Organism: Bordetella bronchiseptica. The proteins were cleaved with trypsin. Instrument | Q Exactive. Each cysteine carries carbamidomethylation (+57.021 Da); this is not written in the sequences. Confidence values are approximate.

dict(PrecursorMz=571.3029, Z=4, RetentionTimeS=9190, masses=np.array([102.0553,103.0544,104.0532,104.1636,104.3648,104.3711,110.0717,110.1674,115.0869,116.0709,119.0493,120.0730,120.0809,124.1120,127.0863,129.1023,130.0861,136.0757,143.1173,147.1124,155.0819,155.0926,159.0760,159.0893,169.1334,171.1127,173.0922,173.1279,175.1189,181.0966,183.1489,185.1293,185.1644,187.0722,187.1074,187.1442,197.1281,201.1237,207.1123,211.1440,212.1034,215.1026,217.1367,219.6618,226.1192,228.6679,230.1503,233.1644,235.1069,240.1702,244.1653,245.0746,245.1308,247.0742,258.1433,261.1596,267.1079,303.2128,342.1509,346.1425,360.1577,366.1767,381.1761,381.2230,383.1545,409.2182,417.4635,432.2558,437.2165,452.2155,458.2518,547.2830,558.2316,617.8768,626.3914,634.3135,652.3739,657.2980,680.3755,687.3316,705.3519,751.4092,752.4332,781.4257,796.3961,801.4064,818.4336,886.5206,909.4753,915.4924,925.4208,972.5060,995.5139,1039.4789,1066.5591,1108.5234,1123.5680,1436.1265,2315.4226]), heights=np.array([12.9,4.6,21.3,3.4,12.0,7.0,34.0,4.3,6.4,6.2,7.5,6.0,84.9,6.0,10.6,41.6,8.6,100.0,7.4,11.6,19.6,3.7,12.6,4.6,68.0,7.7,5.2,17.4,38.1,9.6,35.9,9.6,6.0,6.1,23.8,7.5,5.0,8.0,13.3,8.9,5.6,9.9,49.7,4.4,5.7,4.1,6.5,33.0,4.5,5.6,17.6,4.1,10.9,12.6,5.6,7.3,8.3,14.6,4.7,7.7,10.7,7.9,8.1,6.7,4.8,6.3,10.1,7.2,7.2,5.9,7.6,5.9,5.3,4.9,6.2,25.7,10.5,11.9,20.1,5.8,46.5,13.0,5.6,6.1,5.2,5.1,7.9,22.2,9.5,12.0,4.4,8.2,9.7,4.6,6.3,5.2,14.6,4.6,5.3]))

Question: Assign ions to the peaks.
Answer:
ion	m/z
y1	175.1189
y2	303.2128
y3	432.2558
y4	547.2830
y5	634.3135
y6	705.3519
y7	818.4336
y8	915.4924
y8 2+	458.2518
y9	972.5060
b2	245.1308
b3	360.1577
y7-NH3	801.4064
b3-H2O	342.1509
a2	217.1367
int. AGP	226.1192
int. MDV	346.1425
E immonium	102.0553
M immonium	104.0532

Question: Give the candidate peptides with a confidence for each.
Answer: IMDVLGRPIDEAGPIASDEKR (confidence 0.99)

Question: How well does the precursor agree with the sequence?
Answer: The calculated m/z comes out at 571.3007, for an error of +3.9 ppm.